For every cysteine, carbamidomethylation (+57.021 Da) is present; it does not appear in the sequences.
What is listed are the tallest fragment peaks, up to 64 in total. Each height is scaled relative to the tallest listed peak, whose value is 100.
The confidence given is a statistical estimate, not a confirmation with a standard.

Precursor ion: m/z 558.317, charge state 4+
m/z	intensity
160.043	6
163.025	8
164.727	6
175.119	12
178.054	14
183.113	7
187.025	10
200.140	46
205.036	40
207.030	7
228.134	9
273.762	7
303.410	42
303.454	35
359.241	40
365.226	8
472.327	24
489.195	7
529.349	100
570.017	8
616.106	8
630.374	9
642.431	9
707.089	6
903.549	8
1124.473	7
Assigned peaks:
- y(1)+, 175.119
- a(2)+, 200.140
- b(2)+, 228.134
- y(3)+, 359.241
- y(4)+, 472.327
- b(4)-NH3+, 489.195
- y(5)+, 529.349
- y(6)+, 642.431
Candidates, best first:
1. NLDYKEVLDKLEQIGIAIR (prob. 90%)
Mods: none | Formula: C100H168N26O31 | Calculated monoisotopic mass: 2229.2369 Da | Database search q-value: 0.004 | Taxon: Drosophila virilis | Order not fixed by the main ion series: N1-L2, D3-Q13, A17-I18

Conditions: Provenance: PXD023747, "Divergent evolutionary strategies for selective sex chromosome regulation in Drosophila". Sample: Drosophila virilis. Conditions of this sample: treatment: FLAG pull-down of MSL2vir-FLAG; extract: anti-FLAG affinity purification, on-bead tryptic digest. Protein cleavage by trypsin. Which instrument and fragmentation? Q Exactive HF and HCD.